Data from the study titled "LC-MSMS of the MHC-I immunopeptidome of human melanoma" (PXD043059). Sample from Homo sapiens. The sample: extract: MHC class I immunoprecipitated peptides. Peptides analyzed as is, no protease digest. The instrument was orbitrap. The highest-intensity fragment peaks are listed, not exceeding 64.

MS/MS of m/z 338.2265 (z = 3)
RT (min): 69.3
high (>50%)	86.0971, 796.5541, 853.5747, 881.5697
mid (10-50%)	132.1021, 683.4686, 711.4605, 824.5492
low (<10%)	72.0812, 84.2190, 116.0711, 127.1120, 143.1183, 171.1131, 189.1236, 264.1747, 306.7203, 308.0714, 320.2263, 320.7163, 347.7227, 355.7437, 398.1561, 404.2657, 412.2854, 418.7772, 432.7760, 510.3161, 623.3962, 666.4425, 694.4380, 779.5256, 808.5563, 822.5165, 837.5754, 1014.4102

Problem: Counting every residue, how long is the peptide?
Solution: It contains 9 residues.

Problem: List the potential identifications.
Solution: RTLRLALGL
Confidence: high, 99%

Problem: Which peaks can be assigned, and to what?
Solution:
ion	m/z
y1	132.1021
y2	189.1236
b4^2	264.1747
b5^2	320.7163
b6	711.4605
b7	824.5492
b8	881.5697
y2-H2O	171.1131
b4-NH3	510.3161
b5-NH3	623.3962
b6-NH3	694.4380
b6-NH3^2	347.7227
b7-NH3^2	404.2657
b8-NH3^2	432.7760
a6	683.4686
a7	796.5541
a8	853.5747
immonium L/I	86.0971

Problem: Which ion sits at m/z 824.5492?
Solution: You are looking at b7 at m/z 824.5492, which corresponds to the first 7 residues (RTLRLAL), charge 1+.

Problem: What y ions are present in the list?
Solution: y1 and y2.

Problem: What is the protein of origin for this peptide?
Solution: Metalloproteinase inhibitor 2 (TIMP2, P16035), residues 6 to 14.

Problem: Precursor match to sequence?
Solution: From the calculated m/z, 338.2257, an error of +2.3 ppm follows.